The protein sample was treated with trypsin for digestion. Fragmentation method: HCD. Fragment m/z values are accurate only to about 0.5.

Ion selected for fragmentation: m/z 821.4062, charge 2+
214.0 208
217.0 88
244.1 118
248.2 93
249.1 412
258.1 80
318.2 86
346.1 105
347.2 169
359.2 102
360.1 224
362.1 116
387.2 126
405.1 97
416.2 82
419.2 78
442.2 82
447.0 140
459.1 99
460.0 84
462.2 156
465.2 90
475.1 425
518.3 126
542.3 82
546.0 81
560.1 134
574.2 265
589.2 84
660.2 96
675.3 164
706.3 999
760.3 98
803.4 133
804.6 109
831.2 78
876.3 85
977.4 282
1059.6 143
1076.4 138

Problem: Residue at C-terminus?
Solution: K, that is, lysine.

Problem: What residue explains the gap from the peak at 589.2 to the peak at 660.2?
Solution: The gap amounts to 71.0; the matching residue is alanine (A) at residue mass 71.0.

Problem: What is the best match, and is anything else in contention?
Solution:
  TM[Oxidation]LGFVTTDAAIEEK, 0.99

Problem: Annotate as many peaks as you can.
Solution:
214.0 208 ?
217.0 88 ?
244.1 118 ?
248.2 93 ?
249.1 412 b2
258.1 80 y2-H2O
318.2 86 ?
346.1 105 ?
347.2 169 ?
359.2 102 ?
360.1 224 ?
362.1 116 b3
387.2 126 y3-H2O
405.1 97 y3
416.2 82 ?
419.2 78 b4
442.2 82 ?
447.0 140 ?
459.1 99 ?
460.0 84 ?
462.2 156 ?
465.2 90 ?
475.1 425 ?
518.3 126 y4
542.3 82 ?
546.0 81 ?
560.1 134 ?
574.2 265 ?
589.2 84 y5
660.2 96 y6
675.3 164 ?
706.3 999 ?
760.3 98 ?
803.4 133 ?
804.6 109 ?
831.2 78 ?
876.3 85 y8
977.4 282 y9
1059.6 143 ?
1076.4 138 y10

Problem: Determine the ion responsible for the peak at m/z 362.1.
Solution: Ion b3 is the peak at m/z 362.1: the first 3 residues (TML), charge 1+.